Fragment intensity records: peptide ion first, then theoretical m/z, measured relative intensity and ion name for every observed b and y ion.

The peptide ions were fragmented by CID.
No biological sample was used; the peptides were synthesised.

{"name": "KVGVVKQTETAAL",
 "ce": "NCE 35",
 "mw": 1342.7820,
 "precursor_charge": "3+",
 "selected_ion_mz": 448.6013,
 "data": [[132.102, 3, "y1"], [143.100, 1, "b3 2+"], [203.139, 3, "y2"], [228.171, 1, "b2"], [242.168, 1, "b5 2+"], [274.176, 1, "y3"], [285.192, 1, "b3"], [306.216, 1, "b6 2+"], [370.245, 1, "b7 2+"], [375.224, 2, "y4"], [384.261, 1, "b4"], [420.769, 2, "b8 2+"], [431.237, 1, "y8 2+"], [483.329, 1, "b5"], [485.290, 3, "b9 2+"], [504.266, 1, "y5"], [530.306, 1, "y10 2+"], [535.814, 1, "b10 2+"], [571.332, 18, "b11 2+"], [605.314, 1, "y6"], [606.851, 100, "b12 2+"], [611.424, 1, "b6"], [733.373, 1, "y7"], [739.482, 1, "b7"], [861.468, 1, "y8"], [960.536, 1, "y9"], [1059.604, 1, "y10"], [1070.620, 1, "b10"]]}

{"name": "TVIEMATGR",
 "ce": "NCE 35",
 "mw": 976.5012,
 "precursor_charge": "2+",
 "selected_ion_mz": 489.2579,
 "data": [[175.119, 59, "y1"], [201.123, 45, "b2"], [232.140, 19, "y2"], [268.136, 4, "y5 2+"], [314.207, 22, "b3"], [333.188, 17, "y3"], [389.200, 53, "y7 2+"], [404.225, 46, "y4"], [438.734, 10, "y8 2+"], [443.250, 27, "b4"], [535.266, 27, "y5"], [574.291, 15, "b5"], [645.328, 9, "b6"], [664.308, 47, "y6"], [746.375, 16, "b7"], [777.392, 100, "y7"], [803.397, 24, "b8"]]}

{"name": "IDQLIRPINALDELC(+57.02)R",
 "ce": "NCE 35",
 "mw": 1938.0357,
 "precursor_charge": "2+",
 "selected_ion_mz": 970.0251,
 "data": [[335.150, 1, "y2"], [357.177, 3, "b3"], [448.234, 5, "y3"], [470.261, 2, "b4"], [475.295, 1, "b8 2+"], [495.737, 1, "y8 2+"], [532.317, 1, "b9 2+"], [552.279, 1, "y9 2+"], [577.276, 26, "y4"], [583.345, 1, "b5"], [600.806, 1, "y10 2+"], [624.377, 1, "b11 2+"], [678.856, 1, "y11 2+"], [681.891, 1, "b12 2+"], [692.303, 2, "y5"], [735.398, 1, "y12 2+"], [739.446, 6, "b6"], [746.412, 1, "b13 2+"], [791.940, 2, "y13 2+"], [802.954, 1, "b14 2+"], [805.387, 3, "y6"], [836.499, 1, "b7"], [855.970, 100, "y14 2+"], [876.424, 2, "y7"], [913.483, 2, "y15 2+"], [949.583, 3, "b8"], [990.467, 2, "y8"], [1063.626, 1, "b9"], [1103.551, 1, "y9"], [1134.663, 7, "b10"], [1200.604, 14, "y10"], [1247.747, 3, "b11"], [1356.705, 1, "y11"], [1362.774, 24, "b12"], [1469.789, 1, "y12"], [1491.817, 5, "b13"], [1604.901, 1, "b14"], [1764.931, 1, "b15"]]}

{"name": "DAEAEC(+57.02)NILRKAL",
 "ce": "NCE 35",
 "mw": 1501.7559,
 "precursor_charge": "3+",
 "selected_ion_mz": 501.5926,
 "data": [[166.121, 1, "y3 2+"], [187.071, 17, "b2"], [203.139, 1, "y2"], [244.171, 1, "y4 2+"], [300.713, 2, "y5 2+"], [316.114, 11, "b3"], [331.234, 1, "y3"], [357.255, 2, "y6 2+"], [387.151, 7, "b4"], [414.277, 4, "y7 2+"], [487.335, 4, "y4"], [494.292, 8, "y8 2+"], [516.194, 2, "b5"], [558.813, 27, "y9 2+"], [586.772, 2, "b10 2+"], [594.332, 82, "y10 2+"], [600.419, 1, "y5"], [650.819, 2, "b11 2+"], [658.853, 100, "y11 2+"], [676.224, 1, "b6"], [686.338, 6, "b12 2+"], [694.372, 2, "y12 2+"], [713.503, 1, "y6"], [790.267, 1, "b7"], [827.546, 1, "y7"], [903.351, 1, "b8"], [987.577, 1, "y8"], [1016.435, 1, "b9"], [1172.536, 1, "b10"]]}

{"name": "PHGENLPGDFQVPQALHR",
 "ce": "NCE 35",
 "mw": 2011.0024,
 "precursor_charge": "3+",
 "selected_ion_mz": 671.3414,
 "data": [[211.095, 1, "b4 2+"], [213.135, 1, "y3 2+"], [235.119, 6, "b2"], [248.653, 1, "y4 2+"], [268.117, 1, "b5 2+"], [292.140, 1, "b3"], [312.178, 5, "y2"], [361.209, 39, "y6 2+"], [373.185, 1, "b7 2+"], [401.696, 1, "b8 2+"], [410.743, 6, "y7 2+"], [421.183, 1, "b4"], [425.262, 4, "y3"], [459.209, 3, "b9 2+"], [474.772, 2, "y8 2+"], [496.299, 7, "y4"], [532.743, 4, "b10 2+"], [535.226, 1, "b5"], [548.307, 16, "y9 2+"], [596.773, 39, "b11 2+"], [624.358, 6, "y5"], [634.331, 1, "y11 2+"], [646.307, 35, "b12 2+"], [648.310, 15, "b6"], [682.857, 12, "y12 2+"], [694.833, 1, "b13 2+"], [721.410, 100, "y6"], [739.399, 2, "y13 2+"], [745.363, 1, "b7"], [794.381, 4, "b15 2+"], [796.421, 5, "y14 2+"], [802.384, 1, "b8"], [820.479, 13, "y7"], [850.923, 2, "b16 2+"], [860.942, 4, "y15 2+"], [889.453, 69, "y16 2+"], [917.411, 10, "b9"], [919.453, 9, "b17 2+"], [948.537, 4, "y8"], [957.982, 2, "y17 2+"], [1064.480, 3, "b10"], [1095.606, 2, "y9"], [1192.538, 5, "b11"], [1210.633, 1, "y10"], [1267.654, 1, "y11"], [1291.607, 9, "b12"], [1364.707, 1, "y12"]]}

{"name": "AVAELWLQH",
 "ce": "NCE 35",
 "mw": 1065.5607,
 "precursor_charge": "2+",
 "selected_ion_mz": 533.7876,
 "data": [[156.077, 3, "y1"], [171.113, 17, "b2"], [242.150, 11, "b3"], [284.135, 9, "y2"], [292.153, 1, "y4 2+"], [348.695, 2, "y5 2+"], [371.193, 20, "b4"], [397.219, 47, "y3"], [413.216, 3, "y6 2+"], [448.735, 39, "y7 2+"], [484.277, 46, "b5"], [498.269, 4, "y8 2+"], [583.299, 100, "y4"], [670.356, 35, "b6"], [696.383, 57, "y5"], [783.440, 18, "b7"], [825.425, 28, "y6"], [896.462, 86, "y7"], [911.499, 7, "b8"], [995.531, 1, "y8"]]}

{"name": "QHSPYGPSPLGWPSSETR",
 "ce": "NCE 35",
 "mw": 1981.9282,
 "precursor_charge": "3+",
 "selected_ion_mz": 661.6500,
 "data": [[203.108, 1, "y3 2+"], [266.125, 1, "b2"], [276.167, 6, "y2"], [290.140, 1, "y5 2+"], [307.140, 1, "b5 2+"], [338.667, 20, "y6 2+"], [353.157, 3, "b3"], [384.177, 2, "b7 2+"], [405.209, 3, "y3"], [427.693, 4, "b8 2+"], [431.706, 8, "y7 2+"], [450.210, 1, "b4"], [460.217, 3, "y8 2+"], [476.220, 6, "b9 2+"], [492.241, 5, "y4"], [532.762, 13, "b10 2+"], [561.272, 25, "b11 2+"], [565.285, 58, "y10 2+"], [579.273, 13, "y5"], [613.273, 7, "b5"], [654.312, 46, "b12 2+"], [657.328, 1, "y12 2+"], [670.294, 3, "b6"], [676.326, 100, "y6"], [685.839, 8, "y13 2+"], [746.354, 5, "b14 2+"], [767.347, 3, "b7"], [767.370, 3, "y14 2+"], [854.379, 23, "b8"], [854.392, 23, "b16 2+"], [862.405, 21, "y7"], [904.916, 3, "b17 2+"], [919.427, 26, "y8"], [951.432, 1, "b9"], [1032.511, 2, "y9"], [1064.516, 5, "b10"], [1121.537, 6, "b11"], [1129.564, 5, "y10"], [1216.596, 1, "y11"], [1307.617, 5, "b12"], [1578.734, 1, "b15"]]}

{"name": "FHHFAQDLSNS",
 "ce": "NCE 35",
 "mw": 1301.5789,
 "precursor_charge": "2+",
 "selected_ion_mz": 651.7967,
 "data": [[220.093, 7, "y2"], [285.135, 14, "b2"], [307.125, 13, "y3"], [320.653, 1, "b5 2+"], [384.682, 1, "b6 2+"], [420.209, 10, "y4"], [422.194, 8, "b3"], [442.196, 5, "b7 2+"], [498.738, 44, "b8 2+"], [535.236, 10, "y5"], [542.254, 32, "b9 2+"], [569.262, 13, "b4"], [578.263, 3, "y10 2+"], [599.275, 100, "b10 2+"], [640.299, 17, "b5"], [663.294, 6, "y6"], [734.332, 8, "y7"], [768.358, 39, "b6"], [881.400, 6, "y8"], [883.385, 39, "b7"], [996.469, 80, "b8"], [1018.459, 13, "y9"], [1083.501, 35, "b9"], [1155.518, 1, "y10"], [1197.544, 1, "b10"]]}

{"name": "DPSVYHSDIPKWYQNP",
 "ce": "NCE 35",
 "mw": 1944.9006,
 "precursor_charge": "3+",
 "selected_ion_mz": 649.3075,
 "data": [[213.087, 1, "b2"], [230.114, 2, "y2"], [300.119, 1, "b3"], [350.158, 1, "b6 2+"], [358.172, 1, "y3"], [399.187, 1, "b4"], [418.208, 1, "y6 2+"], [451.188, 2, "b8 2+"], [466.735, 5, "y7 2+"], [507.730, 10, "b9 2+"], [521.235, 1, "y4"], [523.277, 2, "y8 2+"], [556.256, 2, "b10 2+"], [562.251, 2, "b5"], [620.304, 5, "b11 2+"], [624.306, 5, "y10 2+"], [692.836, 1, "y11 2+"], [699.310, 3, "b6"], [707.315, 1, "y5"], [713.344, 2, "b12 2+"], [774.367, 4, "y12 2+"], [786.342, 1, "b7"], [794.875, 4, "b13 2+"], [823.902, 2, "y13 2+"], [835.410, 1, "y6"], [858.904, 37, "b14 2+"], [867.418, 3, "y14 2+"], [901.369, 3, "b8"], [915.926, 100, "b15 2+"], [915.944, 100, "y15 2+"], [932.462, 3, "y7"], [1014.453, 10, "b9"], [1045.547, 1, "y8"], [1111.505, 4, "b10"], [1160.573, 1, "y9"], [1239.600, 1, "b11"]]}

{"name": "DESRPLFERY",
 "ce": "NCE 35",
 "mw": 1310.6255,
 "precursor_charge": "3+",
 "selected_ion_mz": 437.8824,
 "data": [[182.081, 4, "y1"], [234.116, 1, "y3 2+"], [244.609, 2, "b4 2+"], [245.077, 26, "b2"], [293.135, 2, "b5 2+"], [307.650, 8, "y4 2+"], [332.109, 7, "b3"], [338.182, 2, "y2"], [349.677, 7, "b6 2+"], [364.192, 1, "y5 2+"], [412.719, 10, "y6 2+"], [423.211, 3, "b7 2+"], [467.225, 8, "y3"], [488.210, 2, "b4"], [490.769, 3, "y7 2+"], [534.285, 100, "y8 2+"], [565.783, 1, "b9 2+"], [585.263, 1, "b5"], [598.807, 3, "y9 2+"], [614.293, 11, "y4"], [698.347, 1, "b6"], [727.377, 1, "y5"], [824.430, 1, "y6"]]}

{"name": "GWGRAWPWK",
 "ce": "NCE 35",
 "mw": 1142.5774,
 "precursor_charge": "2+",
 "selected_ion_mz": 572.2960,
 "data": [[229.119, 1, "b4 2+"], [244.108, 4, "b2"], [301.130, 1, "b3"], [333.192, 7, "y2"], [344.184, 1, "y5 2+"], [357.677, 2, "b6 2+"], [406.204, 12, "b7 2+"], [422.235, 1, "y6 2+"], [430.245, 54, "y3"], [450.746, 5, "y7 2+"], [457.231, 4, "b4"], [499.243, 10, "b8 2+"], [528.268, 6, "b5"], [616.324, 4, "y4"], [687.361, 7, "y5"], [714.347, 100, "b6"], [811.400, 5, "b7"], [843.462, 1, "y6"], [900.484, 8, "y7"], [997.479, 40, "b8"]]}

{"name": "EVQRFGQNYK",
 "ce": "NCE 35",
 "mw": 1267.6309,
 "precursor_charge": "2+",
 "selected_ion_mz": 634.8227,
 "data": [[229.118, 3, "b2"], [310.176, 32, "y2"], [357.177, 4, "b3"], [359.188, 1, "b6 2+"], [378.687, 1, "y6 2+"], [423.217, 2, "b7 2+"], [424.219, 25, "y3"], [456.738, 2, "y7 2+"], [480.238, 9, "b8 2+"], [513.278, 47, "b4"], [520.767, 25, "y8 2+"], [552.278, 21, "y4"], [561.770, 22, "b9 2+"], [570.301, 100, "y9 2+"], [609.299, 41, "y5"], [660.346, 22, "b5"], [717.368, 19, "b6"], [756.367, 41, "y6"], [845.426, 58, "b7"], [912.469, 23, "y7"], [959.469, 84, "b8"], [1040.527, 16, "y8"], [1122.533, 85, "b9"], [1139.596, 3, "y9"]]}

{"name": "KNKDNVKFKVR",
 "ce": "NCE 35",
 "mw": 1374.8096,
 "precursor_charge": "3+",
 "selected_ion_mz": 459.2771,
 "data": [[175.119, 5, "y1"], [186.124, 1, "b3 2+"], [243.145, 4, "b2"], [274.187, 4, "y2"], [275.179, 6, "y4 2+"], [339.227, 10, "y5 2+"], [350.193, 2, "b6 2+"], [371.240, 2, "b3"], [388.761, 6, "y6 2+"], [402.282, 21, "y3"], [414.240, 25, "b7 2+"], [445.782, 40, "y7 2+"], [486.267, 6, "b4"], [487.775, 6, "b8 2+"], [503.296, 22, "y8 2+"], [549.351, 56, "y4"], [551.822, 3, "b9 2+"], [567.343, 25, "y9 2+"], [600.310, 3, "b5"], [601.356, 4, "b10 2+"], [624.365, 100, "y10 2+"], [677.446, 13, "y5"], [699.378, 14, "b6"], [776.514, 1, "y6"], [827.473, 1, "b7"], [890.557, 3, "y7"], [974.542, 1, "b8"], [1005.584, 3, "y8"]]}